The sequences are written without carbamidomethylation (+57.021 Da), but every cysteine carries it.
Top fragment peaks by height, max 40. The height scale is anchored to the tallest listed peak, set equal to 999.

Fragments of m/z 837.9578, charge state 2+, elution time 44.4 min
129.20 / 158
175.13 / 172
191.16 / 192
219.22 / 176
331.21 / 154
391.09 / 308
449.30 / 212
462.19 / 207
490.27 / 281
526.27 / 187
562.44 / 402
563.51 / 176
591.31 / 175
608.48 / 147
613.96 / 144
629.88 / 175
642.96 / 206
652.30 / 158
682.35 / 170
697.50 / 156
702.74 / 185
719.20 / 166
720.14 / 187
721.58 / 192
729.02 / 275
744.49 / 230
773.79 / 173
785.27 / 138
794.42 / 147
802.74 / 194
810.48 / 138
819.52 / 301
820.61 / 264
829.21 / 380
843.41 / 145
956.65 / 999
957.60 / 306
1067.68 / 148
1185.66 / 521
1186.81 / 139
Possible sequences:
1) AFGDVTQPDLDKLKK - 99%
PTMs: none
Calculated mass: 1673.8988 Da
Intensity explained: 53%
Backbone bonds with an ion: 7 of 14
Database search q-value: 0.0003
Taxon: Methylorubrum extorquens
Neutral mass: 1673.901 Da
Peak assignments: 129.20 [y1-H2O] | 191.16 [a2] | 219.22 [b2] | 391.09 [b4] | 462.19 [a5] | 490.27 [b5] | 591.31 [b6] | 642.96 [y11++] | 729.02 [y13++] | 744.49 [y6] | 802.74 [y14++] | 829.21 [precursor-H2O++] | 956.65 [y8] | 957.60 [y8 iso1] | 1067.68 [y9-NH3] | 1185.66 [y10] | 1186.81 [y10 iso1]

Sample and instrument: Material from Methylorubrum extorquens PA1 was analysed. Experimental condition: strain: PA1; material: bacterial cells. The proteins underwent trypsin digestion. Instrument: Orbitrap Fusion (fragmentation by HCD). Fragment m/z values are accurate only to about 0.5.